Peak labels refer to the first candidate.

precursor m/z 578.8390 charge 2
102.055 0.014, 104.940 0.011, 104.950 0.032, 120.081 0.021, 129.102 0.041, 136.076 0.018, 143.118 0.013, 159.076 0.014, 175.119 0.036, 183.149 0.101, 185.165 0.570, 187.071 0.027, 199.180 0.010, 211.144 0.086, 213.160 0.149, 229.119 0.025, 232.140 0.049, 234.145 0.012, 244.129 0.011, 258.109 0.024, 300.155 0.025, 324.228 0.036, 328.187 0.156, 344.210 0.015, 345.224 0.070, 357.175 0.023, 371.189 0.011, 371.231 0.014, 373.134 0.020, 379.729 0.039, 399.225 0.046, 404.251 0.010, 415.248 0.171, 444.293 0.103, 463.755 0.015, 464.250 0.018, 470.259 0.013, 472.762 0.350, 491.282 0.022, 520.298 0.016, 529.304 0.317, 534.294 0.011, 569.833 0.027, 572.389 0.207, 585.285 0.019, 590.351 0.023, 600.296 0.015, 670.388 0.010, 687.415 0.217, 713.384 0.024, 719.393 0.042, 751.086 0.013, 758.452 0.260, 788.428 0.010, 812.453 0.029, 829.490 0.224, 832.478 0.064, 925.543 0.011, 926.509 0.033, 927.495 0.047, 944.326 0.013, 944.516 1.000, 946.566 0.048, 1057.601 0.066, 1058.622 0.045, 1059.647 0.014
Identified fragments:
* 175.119 = y1
* 232.140 = y2
* 345.224 = y3
* 444.293 = y4
* 788.428 = y7
* 944.516 = y8
* 472.762 = y8²⁺
* 213.160 = b2
* 713.384 = b6
* 812.453 = b7
* 925.543 = b8
* 926.509 = y8-H2O
* 927.495 = y8-NH3
* 463.755 = y8-H2O²⁺
* 464.250 = y8-NH3²⁺
* 185.165 = a2
* 569.833 = prec-H2O²⁺
* 328.187 = int(DVL)
Sequence: IVRQTDVLGR - moderate, 80%

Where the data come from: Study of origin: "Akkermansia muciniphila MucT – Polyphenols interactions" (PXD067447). Species: Akkermansia muciniphila ATCC BAA-835. Conditions of this sample: strain: MucT (ATCC BAA-835); material: cells; medium: basal medium; treatment: vehicle control; time: 12 h. The peptides come from proteins digested with trypsin. Note that the data were acquired on Orbitrap Exploris 480 with HCD fragmentation.